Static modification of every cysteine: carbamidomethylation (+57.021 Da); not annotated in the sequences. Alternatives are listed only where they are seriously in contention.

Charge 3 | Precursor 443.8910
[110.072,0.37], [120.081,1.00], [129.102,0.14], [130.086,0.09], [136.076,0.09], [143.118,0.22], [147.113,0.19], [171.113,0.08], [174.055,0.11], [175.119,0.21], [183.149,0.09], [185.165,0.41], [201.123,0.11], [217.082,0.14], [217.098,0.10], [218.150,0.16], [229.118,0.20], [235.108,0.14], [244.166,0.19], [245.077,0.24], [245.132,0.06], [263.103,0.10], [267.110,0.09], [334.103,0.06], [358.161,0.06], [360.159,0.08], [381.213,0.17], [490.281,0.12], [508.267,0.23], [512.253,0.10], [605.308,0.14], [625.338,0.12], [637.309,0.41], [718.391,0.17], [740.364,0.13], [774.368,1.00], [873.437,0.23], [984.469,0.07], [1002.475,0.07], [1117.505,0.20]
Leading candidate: VIDEVHEFWR, probability 99%
PTMs: none
Chemical formula: C62H88N16O17
Precursor mass error: -0.1 ppm
Share of listed intensity explained: 64%
Cleavages seen: 7 of 9
Source protein: Inorganic pyrophosphatase (LOC118282016, A0A9R0ETK2)
Location: 269-278
Residues whose order the peaks leave open: V1-I2, F8-W9
Fragment ions:
mz,ion
110.072,Imm-H
120.081,Imm-F
175.119,y1
185.165,a2
201.123,ID-CO internal
217.082,DE-CO internal
229.118,ID internal
245.077,DE internal
267.110,HE internal
358.161,IDE internal
508.267,y3
637.309,y4
774.368,y5
873.437,y6
984.469,y7-H2O
1002.475,y7
1117.505,y8

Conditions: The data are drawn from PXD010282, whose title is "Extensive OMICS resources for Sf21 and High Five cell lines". Organisms in this study: Spodoptera frugiperda and Trichoplusia ni. Recorded for this sample: strain: Sf21; material: cells; extract: tryptic peptides, high pH reversed-phase prefractionated; method: MaxQuant Andromeda peak list, HCD FTMS. The protein sample was treated with trypsin for digestion. The software merged each recognised isotope cluster into one peak at charge 1.